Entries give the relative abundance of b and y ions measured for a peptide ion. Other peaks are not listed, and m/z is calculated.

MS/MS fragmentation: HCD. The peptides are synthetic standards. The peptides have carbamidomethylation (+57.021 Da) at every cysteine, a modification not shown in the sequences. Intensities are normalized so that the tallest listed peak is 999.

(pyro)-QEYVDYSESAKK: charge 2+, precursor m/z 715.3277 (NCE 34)
147.113	80	y1
241.082	70	b2
275.208	190	y2
346.245	100	y3
404.145	430	b3
406.711	20	y7²⁺
433.277	210	y4
464.225	40	y8²⁺
503.214	140	b4
513.759	70	y9²⁺
562.320	120	y5
595.290	40	y10²⁺
618.241	120	b5
649.352	420	y6
812.415	470	y7
927.442	999	y8
1026.510	200	y9
1189.573	30	y10

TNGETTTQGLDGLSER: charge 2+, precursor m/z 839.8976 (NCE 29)
175.119	110	y1
216.098	270	b2
273.119	220	b3
304.162	60	y2
391.194	180	y3
402.162	170	b4
487.749	10	y9²⁺
503.210	60	b5
504.278	70	y4
538.273	20	y10²⁺
561.299	659	y5
588.796	20	y11²⁺
604.257	30	b6
676.326	849	y6
705.305	30	b7
732.352	20	y14²⁺
789.410	200	y7
833.364	20	b8
846.432	999	y8
890.385	20	b9
974.490	450	y9
1003.469	20	b10
1075.538	549	y10
1176.585	450	y11
1277.633	430	y12
1406.676	60	y13
1463.697	140	y14

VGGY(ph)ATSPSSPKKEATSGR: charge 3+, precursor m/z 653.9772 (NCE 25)
157.097	118	b2
214.119	59	b3
374.701	29	y7²⁺
420.220	29	y4
457.148	220	b4
487.275	162	y9²⁺
491.257	44	y5
528.185	132	b5
530.791	88	y10²⁺
574.307	29	y11²⁺
620.300	73	y6
622.833	999	y12²⁺
629.233	88	b6
666.349	646	y13²⁺
670.816	29	b13²⁺
716.265	103	b7
716.873	544	y14²⁺
735.337	44	b14²⁺
748.395	44	y7
752.392	500	y15²⁺
770.856	15	b15²⁺
873.907	176	y16²⁺
902.417	397	y17²⁺
930.928	866	y18²⁺
973.543	29	y9

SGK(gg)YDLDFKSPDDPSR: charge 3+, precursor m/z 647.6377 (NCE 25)
145.061	30	b2
175.119	30	y1
343.659	150	y6²⁺
359.204	699	y3
387.199	509	b3
451.222	110	y8²⁺
474.231	120	y4
524.757	539	y9²⁺
550.262	170	b4
582.270	120	y10²⁺
584.785	80	b9²⁺
589.258	40	y5
628.301	220	b10²⁺
638.812	290	y11²⁺
665.289	120	b5
676.828	20	b11²⁺
686.310	589	y6
696.326	300	y12²⁺
734.341	50	b12²⁺
773.342	669	y7
777.857	999	y13²⁺
778.373	709	b6
791.855	270	b13²⁺
893.400	270	b7
898.926	110	y14²⁺
901.437	60	y8
927.437	90	y15²⁺
1040.468	170	b8
1048.506	20	y9
1168.563	40	b9
1255.595	20	b10

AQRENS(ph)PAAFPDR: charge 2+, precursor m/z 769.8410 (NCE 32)
175.119	450	y1
200.103	40	b2
356.204	70	b3
387.199	280	y3
485.247	50	b4
534.267	220	y4
599.290	80	b5
605.304	100	y5
670.293	30	y11²⁺
676.341	30	y6
773.394	999	y7
934.378	50	b8
1005.415	70	b9
1152.483	80	b10
1364.563	40	b12

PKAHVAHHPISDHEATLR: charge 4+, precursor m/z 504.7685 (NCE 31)
175.119	154	y1
226.155	154	b2
363.698	154	y6²⁺
371.211	38	b7²⁺
380.200	77	y10³⁺
389.251	115	y3
421.212	38	y7²⁺
425.886	154	y11³⁺
439.741	230	b8²⁺
460.288	384	y4
464.728	154	y8²⁺
471.573	77	y12³⁺
476.581	77	b13³⁺
488.267	38	b9²⁺
519.595	115	b14³⁺
521.270	115	y9²⁺
528.274	38	y14³⁺
569.796	999	y10²⁺
573.961	192	y15³⁺
589.330	307	y5
597.640	461	y16³⁺
638.326	154	y11²⁺
640.338	230	y17³⁺
645.839	230	b12²⁺
714.368	77	b13²⁺
726.389	77	y6
741.415	192	b7
791.908	77	y14²⁺
878.474	38	b8
928.448	154	y8
1138.585	77	y10